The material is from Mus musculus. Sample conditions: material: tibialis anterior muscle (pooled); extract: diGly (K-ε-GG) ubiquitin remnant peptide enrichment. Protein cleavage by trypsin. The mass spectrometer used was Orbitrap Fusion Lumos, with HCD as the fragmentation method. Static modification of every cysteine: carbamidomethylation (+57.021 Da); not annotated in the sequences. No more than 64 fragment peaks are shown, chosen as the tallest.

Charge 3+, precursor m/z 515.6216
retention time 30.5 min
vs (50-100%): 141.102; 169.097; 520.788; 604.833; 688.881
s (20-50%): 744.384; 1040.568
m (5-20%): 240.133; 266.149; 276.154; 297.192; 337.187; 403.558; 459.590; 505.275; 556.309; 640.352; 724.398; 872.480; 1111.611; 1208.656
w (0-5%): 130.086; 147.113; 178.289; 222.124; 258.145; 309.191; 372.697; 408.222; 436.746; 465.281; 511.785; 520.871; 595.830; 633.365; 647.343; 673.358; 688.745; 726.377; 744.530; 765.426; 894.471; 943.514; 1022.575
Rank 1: PAPAPAPAKPK[GG]EEK
How sure: high, 99%
Molecular formula: C69H113N19O21
Calculated mass: 1543.8358 Da
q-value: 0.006
From protein: Myosin light chain 1/3, skeletal muscle isoform (Myl1, P05977)
Protein positions: 18-31
Organism: Mus musculus
Fragment assignments: 604.833 -> y10(2+); 169.097 -> b2; 141.102 -> a2; 688.881 -> y12(2+); 520.788 -> y8(2+); 1040.568 -> y8; 744.384 -> y5; 337.187 -> b4; 640.352 -> y11(2+); 459.590 -> y12(3+); 724.398 -> y13(2+); 1208.656 -> y10; 266.149 -> b3; 505.275 -> b6; 556.309 -> y9(2+); 276.154 -> y2; 872.480 -> y6; 1111.611 -> y9; 297.192 -> internal PAK; 240.133 -> internal APA; 309.191 -> a4; 943.514 -> y7; 372.697 -> y5(2+); 258.145 -> y2-H2O; 436.746 -> y6(2+); 765.426 -> internal PAKPK[GG]E; 147.113 -> y1; 595.830 -> y10-H2O(2+); 465.281 -> internal PAPAK; 647.343 -> y4; 511.785 -> y8-H2O(2+); 673.358 -> b8; 726.377 -> y5-H2O; 130.086 -> y1-NH3